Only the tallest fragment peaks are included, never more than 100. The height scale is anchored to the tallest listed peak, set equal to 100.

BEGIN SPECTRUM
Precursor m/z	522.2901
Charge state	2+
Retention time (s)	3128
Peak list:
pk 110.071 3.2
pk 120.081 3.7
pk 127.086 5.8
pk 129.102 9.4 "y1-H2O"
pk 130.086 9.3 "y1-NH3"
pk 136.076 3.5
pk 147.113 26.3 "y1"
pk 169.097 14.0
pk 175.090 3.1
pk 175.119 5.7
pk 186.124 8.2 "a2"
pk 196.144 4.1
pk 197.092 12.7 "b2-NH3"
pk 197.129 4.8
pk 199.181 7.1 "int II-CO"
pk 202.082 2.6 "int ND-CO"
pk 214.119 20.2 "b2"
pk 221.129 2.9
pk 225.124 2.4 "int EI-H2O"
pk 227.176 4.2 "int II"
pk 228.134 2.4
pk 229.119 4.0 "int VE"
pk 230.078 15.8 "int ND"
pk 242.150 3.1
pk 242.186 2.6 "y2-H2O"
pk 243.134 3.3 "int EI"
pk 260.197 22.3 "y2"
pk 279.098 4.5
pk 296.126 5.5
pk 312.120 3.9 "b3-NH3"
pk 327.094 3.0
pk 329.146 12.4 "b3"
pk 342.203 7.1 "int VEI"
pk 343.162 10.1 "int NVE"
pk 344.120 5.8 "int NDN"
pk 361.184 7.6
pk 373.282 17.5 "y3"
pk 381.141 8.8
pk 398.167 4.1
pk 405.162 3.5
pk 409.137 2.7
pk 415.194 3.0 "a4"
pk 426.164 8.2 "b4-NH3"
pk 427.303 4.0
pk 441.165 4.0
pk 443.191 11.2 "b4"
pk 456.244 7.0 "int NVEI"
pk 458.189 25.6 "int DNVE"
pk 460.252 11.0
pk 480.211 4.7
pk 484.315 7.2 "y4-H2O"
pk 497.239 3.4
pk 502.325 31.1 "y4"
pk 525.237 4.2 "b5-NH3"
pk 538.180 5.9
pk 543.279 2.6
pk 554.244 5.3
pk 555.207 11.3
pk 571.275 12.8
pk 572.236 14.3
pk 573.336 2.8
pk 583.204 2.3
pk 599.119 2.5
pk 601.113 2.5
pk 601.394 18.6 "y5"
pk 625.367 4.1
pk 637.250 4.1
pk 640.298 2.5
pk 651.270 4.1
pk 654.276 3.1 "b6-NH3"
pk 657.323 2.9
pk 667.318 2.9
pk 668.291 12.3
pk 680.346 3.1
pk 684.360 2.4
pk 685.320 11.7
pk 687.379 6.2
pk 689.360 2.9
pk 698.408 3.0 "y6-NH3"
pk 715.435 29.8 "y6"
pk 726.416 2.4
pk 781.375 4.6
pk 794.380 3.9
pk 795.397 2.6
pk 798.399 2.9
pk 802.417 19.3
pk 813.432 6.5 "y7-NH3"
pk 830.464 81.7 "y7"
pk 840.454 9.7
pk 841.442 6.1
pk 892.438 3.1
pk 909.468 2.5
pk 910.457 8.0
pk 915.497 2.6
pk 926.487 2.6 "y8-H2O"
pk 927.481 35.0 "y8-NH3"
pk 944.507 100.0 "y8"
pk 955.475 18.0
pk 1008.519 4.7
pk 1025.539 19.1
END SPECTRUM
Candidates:
1) VNDNVEIIK - 99%
Modified residues: none
Elemental formula: C45H78N12O16
Calculated mass: 1042.5659 Da
Mass error: -0.2 ppm
Cleavages seen: 8 of 8
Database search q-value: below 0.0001
Protein match: Uncharacterized protein (g.37650, A0A1B6GP07)
Order not shown by the fragments: none
Further peaks fit a co-eluting peptide: QLDNIVGER, 2+, precursor 522.28. Ions: y1 175.119, b2 242.150, y3 361.184, y4 460.252, y5 573.336, y6 687.379, y8 915.497

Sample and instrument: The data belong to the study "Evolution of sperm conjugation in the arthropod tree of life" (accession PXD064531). Experimental condition: organism: Cuerna striata; material: spermatostyles (pooled from several males); extract: SDS-PAGE gel slice, in-gel tryptic digest; fraction: gel slice 2. The peptides result from digestion with trypsin. The experiment used Orbitrap Fusion Lumos as its mass spectrometer.